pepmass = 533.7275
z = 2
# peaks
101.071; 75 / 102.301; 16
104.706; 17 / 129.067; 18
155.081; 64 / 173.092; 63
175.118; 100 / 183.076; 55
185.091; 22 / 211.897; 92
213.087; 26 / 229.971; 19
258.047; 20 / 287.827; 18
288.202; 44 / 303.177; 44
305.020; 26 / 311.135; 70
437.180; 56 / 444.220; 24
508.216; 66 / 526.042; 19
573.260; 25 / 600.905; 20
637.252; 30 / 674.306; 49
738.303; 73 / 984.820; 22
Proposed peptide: EAQTEAM[Oxidation]DR (prob. 99%)
PTMs: oxidation on M7
Chemical formula: C40H67N13O19S
Calculated mass: 1065.4397 Da
Precursor error: +0.7 ppm
Explained intensity: 59%
Protein's organism: Bacillus subtilis
Observed mass: 1065.440 Da
Order not fixed by the main ion series: E1-Q3, M7-D8
Peak labels: 175.12 = y1 | 437.18 = y3 | 508.22 = y4 | 637.25 = y5 | 738.30 = y6 | 444.22 = y4-CH4SO | 573.26 = y5-CH4SO | 674.31 = y6-CH4SO | 183.08 = b2-H2O | 311.14 = b3-H2O | 173.09 = a2 | 101.07 = Q immonium

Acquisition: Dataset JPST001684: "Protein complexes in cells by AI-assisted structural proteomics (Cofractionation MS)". The biological material was derived from Bacillus subtilis subsp. subtilis str. 168. Recorded for this sample: strain: 168. The digest was prepared with trypsin. Mass spectrometer: Q Exactive.